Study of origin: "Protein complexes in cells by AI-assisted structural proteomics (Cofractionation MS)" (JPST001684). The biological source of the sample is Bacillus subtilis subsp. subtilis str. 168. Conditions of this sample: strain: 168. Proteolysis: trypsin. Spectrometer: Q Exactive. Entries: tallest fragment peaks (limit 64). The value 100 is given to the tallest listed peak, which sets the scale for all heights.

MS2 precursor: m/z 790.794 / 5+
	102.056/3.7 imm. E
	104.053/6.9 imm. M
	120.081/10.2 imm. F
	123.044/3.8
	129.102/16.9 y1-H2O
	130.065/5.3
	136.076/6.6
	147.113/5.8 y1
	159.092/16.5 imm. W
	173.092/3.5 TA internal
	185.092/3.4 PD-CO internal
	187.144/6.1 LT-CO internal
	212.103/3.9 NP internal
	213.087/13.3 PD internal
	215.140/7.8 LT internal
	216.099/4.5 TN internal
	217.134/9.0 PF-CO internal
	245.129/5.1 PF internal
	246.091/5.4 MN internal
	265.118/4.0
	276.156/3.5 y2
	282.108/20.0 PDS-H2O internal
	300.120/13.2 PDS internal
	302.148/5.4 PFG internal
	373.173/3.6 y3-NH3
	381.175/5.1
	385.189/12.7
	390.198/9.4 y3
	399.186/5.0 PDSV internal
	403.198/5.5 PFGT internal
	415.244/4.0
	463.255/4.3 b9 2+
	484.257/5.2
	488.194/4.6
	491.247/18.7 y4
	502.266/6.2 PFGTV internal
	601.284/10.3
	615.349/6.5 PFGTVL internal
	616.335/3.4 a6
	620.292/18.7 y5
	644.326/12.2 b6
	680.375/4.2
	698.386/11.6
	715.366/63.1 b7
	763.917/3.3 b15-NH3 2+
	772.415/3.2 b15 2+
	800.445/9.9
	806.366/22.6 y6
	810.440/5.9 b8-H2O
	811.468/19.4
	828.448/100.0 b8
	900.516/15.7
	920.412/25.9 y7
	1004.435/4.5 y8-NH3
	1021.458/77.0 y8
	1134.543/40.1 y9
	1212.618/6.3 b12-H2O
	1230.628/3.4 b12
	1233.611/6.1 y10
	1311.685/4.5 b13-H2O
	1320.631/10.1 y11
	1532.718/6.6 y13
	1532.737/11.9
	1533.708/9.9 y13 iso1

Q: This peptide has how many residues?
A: Its length is 37 residues.

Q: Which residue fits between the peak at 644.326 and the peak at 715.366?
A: The gap amounts to 71.040; the matching residue is alanine (A) at residue mass 71.037.

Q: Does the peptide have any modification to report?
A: No, nothing to report.

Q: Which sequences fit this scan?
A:
1. KVTAEDALPFGTVLTLAATGSEMNPDSVITNWETNEK, 0.99

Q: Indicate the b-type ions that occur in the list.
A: b6, b7, b8, b9, b12 and b15.